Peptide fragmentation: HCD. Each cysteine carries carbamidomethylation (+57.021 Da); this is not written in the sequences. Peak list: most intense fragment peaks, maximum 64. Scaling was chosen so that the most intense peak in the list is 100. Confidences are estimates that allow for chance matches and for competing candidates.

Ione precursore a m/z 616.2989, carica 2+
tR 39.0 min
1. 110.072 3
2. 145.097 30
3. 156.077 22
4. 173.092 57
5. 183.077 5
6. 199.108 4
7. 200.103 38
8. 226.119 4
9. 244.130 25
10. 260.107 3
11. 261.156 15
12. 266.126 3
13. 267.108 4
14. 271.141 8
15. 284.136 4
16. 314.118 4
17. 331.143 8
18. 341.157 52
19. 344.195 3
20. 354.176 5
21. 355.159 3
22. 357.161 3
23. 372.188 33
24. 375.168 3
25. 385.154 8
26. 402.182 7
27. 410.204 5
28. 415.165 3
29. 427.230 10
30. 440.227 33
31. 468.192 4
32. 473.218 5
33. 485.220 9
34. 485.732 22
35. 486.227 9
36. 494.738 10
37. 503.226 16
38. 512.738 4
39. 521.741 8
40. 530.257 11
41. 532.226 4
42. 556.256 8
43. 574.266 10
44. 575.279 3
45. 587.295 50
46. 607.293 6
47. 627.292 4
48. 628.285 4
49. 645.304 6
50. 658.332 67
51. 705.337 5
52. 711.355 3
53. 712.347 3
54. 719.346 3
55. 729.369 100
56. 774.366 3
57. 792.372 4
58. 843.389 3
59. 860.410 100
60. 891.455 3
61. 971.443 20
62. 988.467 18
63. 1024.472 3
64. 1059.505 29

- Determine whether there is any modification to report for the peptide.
  No reportable modification.

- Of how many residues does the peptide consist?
  A total of 12 residues.

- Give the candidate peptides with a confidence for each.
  {"TAAQMAAFVGQH": "99%"}

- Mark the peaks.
  imm H at 110.072, a2 at 145.097, y1 at 156.077, b2 at 173.092, internal AQ at 200.103, b3-18 at 226.119, b3 at 244.130, internal QM at 260.107, y2-18 at 266.126, y2-17 at 267.108, internal AAQ at 271.141, y2 at 284.136, internal AQM at 331.143, y3 at 341.157, a4 at 344.195, b4-18 at 354.176, b4-17 at 355.159, b4 at 372.188, internal AAQM at 402.182, y4 at 440.227, b5-18 at 485.220, y9-17^2 at 486.227, y9^2 at 494.738, b5 at 503.226, y10-17^2 at 521.741, y10^2 at 530.257, b6-18 at 556.256, b6 at 574.266, y5 at 587.295, precursor-18^2 at 607.293, b7-18 at 627.292, b7 at 645.304, y6 at 658.332, y7-17 at 712.347, y7 at 729.369, b8-18 at 774.366, b8 at 792.372, y8-17 at 843.389, y8 at 860.410, y9-17 at 971.443, y9 at 988.467, y10 at 1059.505

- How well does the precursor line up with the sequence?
  Taking 616.2980 as the calculated m/z, the error equals +1.4 ppm.

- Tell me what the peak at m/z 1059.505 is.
  mz=1059.505; ion=y10; description=the last 10 residues (AQMAAFVGQH), charge 1+

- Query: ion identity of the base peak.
  That's y7 at m/z 729.369, in other words the last 7 residues (AAFVGQH), charge 1+.